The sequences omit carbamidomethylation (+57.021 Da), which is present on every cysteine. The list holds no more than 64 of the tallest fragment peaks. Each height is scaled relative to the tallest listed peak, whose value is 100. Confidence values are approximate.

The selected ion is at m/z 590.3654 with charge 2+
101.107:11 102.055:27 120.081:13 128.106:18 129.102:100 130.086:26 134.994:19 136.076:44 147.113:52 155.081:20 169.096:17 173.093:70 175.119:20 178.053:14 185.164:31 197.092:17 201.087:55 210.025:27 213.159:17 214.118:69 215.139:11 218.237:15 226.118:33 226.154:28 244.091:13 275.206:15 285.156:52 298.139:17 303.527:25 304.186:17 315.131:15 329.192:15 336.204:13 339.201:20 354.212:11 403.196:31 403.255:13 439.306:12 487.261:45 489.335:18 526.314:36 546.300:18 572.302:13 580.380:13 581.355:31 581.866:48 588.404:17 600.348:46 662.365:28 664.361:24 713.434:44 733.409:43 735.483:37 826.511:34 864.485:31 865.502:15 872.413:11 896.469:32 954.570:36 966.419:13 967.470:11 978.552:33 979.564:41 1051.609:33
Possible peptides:
- KPQIIIGTPGR (99%)
Elemental formula: C53H94N16O14; Calculated mass: 1178.7135 Da; Explained intensity: 23%; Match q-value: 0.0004
Assigned peaks: 175.119 y1; 329.192 y3; 487.261 y5; 600.348 y6; 713.434 y7; 826.511 y8; 954.570 y9; 526.314 y10(2+); 226.154 b2; 354.212 b3; 580.380 b5; 336.204 b3-H2O; 101.107 a1; 581.355 prec-H2O(2+); 339.201 internal PQI

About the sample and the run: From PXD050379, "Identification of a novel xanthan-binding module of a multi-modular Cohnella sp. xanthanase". The sample was obtained from Cohnella sp. The sample: strain: 56 VKM B-36720; genome: JAZDQE000000000; material: culture supernatant (secretome); extract: in-gel tryptic digest. The digest was prepared with trypsin. Spectra were recorded on Q Exactive HF using HCD fragmentation.